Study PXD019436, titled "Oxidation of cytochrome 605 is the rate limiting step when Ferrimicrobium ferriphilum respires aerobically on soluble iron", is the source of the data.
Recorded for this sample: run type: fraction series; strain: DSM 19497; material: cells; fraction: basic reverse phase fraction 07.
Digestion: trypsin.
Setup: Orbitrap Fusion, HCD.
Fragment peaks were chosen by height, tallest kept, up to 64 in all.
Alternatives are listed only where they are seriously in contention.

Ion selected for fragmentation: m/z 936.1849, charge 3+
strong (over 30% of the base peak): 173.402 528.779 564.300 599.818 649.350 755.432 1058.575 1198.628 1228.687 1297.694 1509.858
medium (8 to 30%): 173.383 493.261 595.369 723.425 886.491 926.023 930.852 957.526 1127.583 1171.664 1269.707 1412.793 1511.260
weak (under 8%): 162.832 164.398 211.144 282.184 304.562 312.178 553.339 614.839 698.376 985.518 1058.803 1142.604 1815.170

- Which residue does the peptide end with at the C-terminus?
  R, that is, arginine.

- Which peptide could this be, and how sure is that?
  #1 RPPTLSFGEAAAVPLAGLTAYQALVHR, near certain

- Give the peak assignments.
  211.144 PL internal, 282.184 PLA internal, 312.178 y2, 493.261 b9 2+, 528.779 b10 2+, 553.339 PLAGLT internal, 564.300 b11 2+, 595.369 y5, 599.818 b12 2+, 614.839 y11 2+, 649.350 b13 2+, 723.425 y6, 755.432 y14 2+, 886.491 y7, 957.526 y8, 985.518 b9, 1058.575 y9, 1127.583 b11, 1171.664 y10, 1198.628 b12, 1228.687 y11, 1269.707 a13, 1297.694 b13, 1412.793 y13, 1509.858 y14

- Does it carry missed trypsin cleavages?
  Missed sites: 0.

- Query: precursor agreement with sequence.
  The theoretical m/z is 936.1836, which gives an error of +1.4 ppm.

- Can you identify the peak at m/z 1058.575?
  It is y9 at m/z 1058.575: the last 9 residues (TAYQALVHR), charge 1+.

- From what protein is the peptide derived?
  Zinc-type alcohol dehydrogenase-like protein (FEAC_15920, A0A0D8FTQ5), residues 115 to 141.